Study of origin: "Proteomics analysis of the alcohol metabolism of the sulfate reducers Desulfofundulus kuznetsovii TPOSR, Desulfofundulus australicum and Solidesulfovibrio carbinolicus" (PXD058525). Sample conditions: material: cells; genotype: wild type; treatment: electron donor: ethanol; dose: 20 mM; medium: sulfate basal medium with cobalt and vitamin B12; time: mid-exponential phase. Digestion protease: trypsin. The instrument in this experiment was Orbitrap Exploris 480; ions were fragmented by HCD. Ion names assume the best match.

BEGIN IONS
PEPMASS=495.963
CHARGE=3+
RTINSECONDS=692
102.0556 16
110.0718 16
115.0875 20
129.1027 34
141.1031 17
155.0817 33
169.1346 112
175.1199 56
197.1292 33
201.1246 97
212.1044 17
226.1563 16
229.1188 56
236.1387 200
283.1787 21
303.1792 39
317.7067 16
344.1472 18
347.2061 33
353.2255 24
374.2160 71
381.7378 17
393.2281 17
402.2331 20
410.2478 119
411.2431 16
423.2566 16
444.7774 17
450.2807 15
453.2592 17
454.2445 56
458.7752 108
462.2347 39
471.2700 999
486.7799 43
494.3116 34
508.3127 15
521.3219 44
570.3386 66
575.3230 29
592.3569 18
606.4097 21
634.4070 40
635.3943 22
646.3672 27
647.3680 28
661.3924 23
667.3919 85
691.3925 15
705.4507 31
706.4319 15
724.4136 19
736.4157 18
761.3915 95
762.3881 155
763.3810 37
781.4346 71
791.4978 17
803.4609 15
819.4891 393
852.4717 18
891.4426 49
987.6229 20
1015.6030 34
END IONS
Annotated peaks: 175.1199: y1, 303.1792: y3, 374.2160: y4, 471.2700: y5, 236.1387: y5^2, 570.3386: y6, 667.3919: y7, 724.4136: y8, 781.4346: y9, 852.4717: y10, 450.2807: b4, 521.3219: b5, 634.4070: b6, 317.7067: b6^2, 705.4507: b7, 353.2255: b7^2, 381.7378: b8^2, 819.4891: b9, 410.2478: b9^2, 458.7752: b10^2, 1015.6030: b11, 508.3127: b11^2, 592.3569: b13^2, 454.2445: y5-NH3, 606.4097: a6, 791.4978: a9, 155.0817: internal GP, 169.1346: internal PV-CO, 197.1292: internal PV, 212.1044: internal GGP, 393.2281: internal LHAA, 110.0718: imm H
Proposed peptides:
* KLHAALAGGPVPAGAR (99%)
Elemental formula: C66H112N22O17; Calculated mass: 1484.8576 Da; Backbone bonds with an ion: 11 of 15; Neutral mass: 1484.867 Da